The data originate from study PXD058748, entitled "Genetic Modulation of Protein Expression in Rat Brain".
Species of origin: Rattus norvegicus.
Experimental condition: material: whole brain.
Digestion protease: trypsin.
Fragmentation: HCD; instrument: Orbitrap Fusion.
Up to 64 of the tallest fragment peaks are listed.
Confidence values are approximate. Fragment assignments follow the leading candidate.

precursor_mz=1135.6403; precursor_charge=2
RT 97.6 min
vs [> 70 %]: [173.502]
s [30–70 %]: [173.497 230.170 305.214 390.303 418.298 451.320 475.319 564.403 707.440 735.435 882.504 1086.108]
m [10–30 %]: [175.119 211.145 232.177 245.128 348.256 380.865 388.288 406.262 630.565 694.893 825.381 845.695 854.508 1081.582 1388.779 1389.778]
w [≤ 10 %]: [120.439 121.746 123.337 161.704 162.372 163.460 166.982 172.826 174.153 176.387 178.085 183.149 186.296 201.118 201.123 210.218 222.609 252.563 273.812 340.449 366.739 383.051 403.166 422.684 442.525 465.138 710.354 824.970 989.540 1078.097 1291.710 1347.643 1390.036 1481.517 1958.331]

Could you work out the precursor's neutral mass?
Multiplying (m/z − 1.00728) by 2 gives a neutral mass of 2269.266 Da.

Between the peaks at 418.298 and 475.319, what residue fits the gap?
A gap of 57.021 fits glycine (G), residue mass 57.021.

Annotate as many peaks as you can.
451.32 = y1 +K(+304.21), 564.40 = y2 +L, 1081.58 = y6, 1388.78 = y9 +PPL, 694.89 = y9(2+), 418.30 = b1 +(+304.21)-I, 475.32 = b2 +G, 735.44 = b4 +PY, 882.50 = b5 +F, 390.30 = a1, 707.44 = a4, 854.51 = a5, 403.17 = internal-C(+57.02)LE, 710.35 = internal-PPLC(+57.02)LE, 305.21 = whole tag, 1389.78 = y9 M+1

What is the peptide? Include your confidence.
(+304.21)-IGPYFPPLC(+57.02)LEDLK(+304.21)
Match confidence: 99%

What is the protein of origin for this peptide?
Lipase maturation factor (rCG_34458, A6HD36), residues 559 to 572; it is shared, with other genes numbering 1.

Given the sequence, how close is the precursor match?
Referenced to the computed m/z of 1135.6412, the error is -0.8 ppm.

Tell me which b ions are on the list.
b1, b2, b4 and b5.

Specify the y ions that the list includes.
y1, y2, y6 and y9.